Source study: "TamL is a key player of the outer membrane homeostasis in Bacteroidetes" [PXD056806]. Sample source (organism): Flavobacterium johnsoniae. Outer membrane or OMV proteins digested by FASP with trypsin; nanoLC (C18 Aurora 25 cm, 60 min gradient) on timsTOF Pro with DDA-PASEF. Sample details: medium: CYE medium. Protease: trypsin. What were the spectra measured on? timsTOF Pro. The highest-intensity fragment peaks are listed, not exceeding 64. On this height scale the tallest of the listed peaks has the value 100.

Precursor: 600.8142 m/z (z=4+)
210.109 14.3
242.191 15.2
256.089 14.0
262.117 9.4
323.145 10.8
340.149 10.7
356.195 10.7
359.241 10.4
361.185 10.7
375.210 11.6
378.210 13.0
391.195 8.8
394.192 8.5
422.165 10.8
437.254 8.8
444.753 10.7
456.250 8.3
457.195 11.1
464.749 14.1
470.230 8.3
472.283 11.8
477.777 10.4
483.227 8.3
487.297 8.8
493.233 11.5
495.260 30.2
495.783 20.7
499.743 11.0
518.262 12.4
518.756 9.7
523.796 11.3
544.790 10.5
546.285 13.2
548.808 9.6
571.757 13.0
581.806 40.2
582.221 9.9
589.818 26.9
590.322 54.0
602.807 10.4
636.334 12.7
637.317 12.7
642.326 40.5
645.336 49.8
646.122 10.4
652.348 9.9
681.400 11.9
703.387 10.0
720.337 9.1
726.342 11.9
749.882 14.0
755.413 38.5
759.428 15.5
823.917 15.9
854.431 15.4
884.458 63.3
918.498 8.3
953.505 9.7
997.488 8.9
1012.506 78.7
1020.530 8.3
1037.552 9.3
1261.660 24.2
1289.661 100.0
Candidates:
1. AHNIKPGVATGDQVQEIFNYAK - strong
Mods: none
Molecular formula: C107H166N30O33
Intensity explained: 46%
Bonds covered: 9 of 21
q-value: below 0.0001
Precursor neutral mass: 2399.228 Da
Peak annotations: 1289.66 = b13, 1012.51 = y8, 884.46 = y7, 645.34 = b13^2, 642.33 = y5, 755.41 = y6, 495.26 = y4, 210.11 = b4-17^2, 749.88 = b15-18^2, 378.21 = y6^2, 636.33 = b13-18^2, 518.26 = internal-QEIF, 523.80 = b11^2, 323.15 = b3, 356.20 = internal-QVQ, 444.75 = b9^2, 953.51 = b18^2, 262.12 = internal-FN